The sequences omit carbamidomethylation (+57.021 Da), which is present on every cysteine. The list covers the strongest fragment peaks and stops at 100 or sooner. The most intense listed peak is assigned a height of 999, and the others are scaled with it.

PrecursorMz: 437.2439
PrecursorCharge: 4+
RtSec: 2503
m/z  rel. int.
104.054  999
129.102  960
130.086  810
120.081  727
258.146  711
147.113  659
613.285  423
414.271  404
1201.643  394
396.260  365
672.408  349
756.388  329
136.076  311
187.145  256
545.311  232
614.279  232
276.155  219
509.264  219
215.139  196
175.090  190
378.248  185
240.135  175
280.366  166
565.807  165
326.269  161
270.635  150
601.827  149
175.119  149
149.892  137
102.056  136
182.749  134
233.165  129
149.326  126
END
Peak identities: E immonium 102.056, M immonium 104.054, y1-18 129.102, y1-17 130.086, y1 147.113, internal LT-28 187.145, internal LT 215.139, y2-18 258.146, y2 276.155, b4-18 396.260, b4 414.271, y8^2+ 509.264, b5 545.311, y9^2+ 565.807, y10 1201.643
Putative peptide: KALTMALDREELVEK
Match confidence: fairly confident
Other candidates: none
Calculated monoisotopic mass: 1744.9393 Da; Bonds covered: 6 of 14; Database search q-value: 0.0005; Protein: Solute-binding protein family 5 domain-containing protein (HMPREF9195_01266, A0AA87NS15); Protein positions: 313-327; Neutral mass: 1744.946 Da

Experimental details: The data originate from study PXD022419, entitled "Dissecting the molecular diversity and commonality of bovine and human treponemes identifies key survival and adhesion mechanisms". Recorded for this sample: material: cell pellet. Proteolysis: trypsin. Instrument for these spectra: Q Exactive.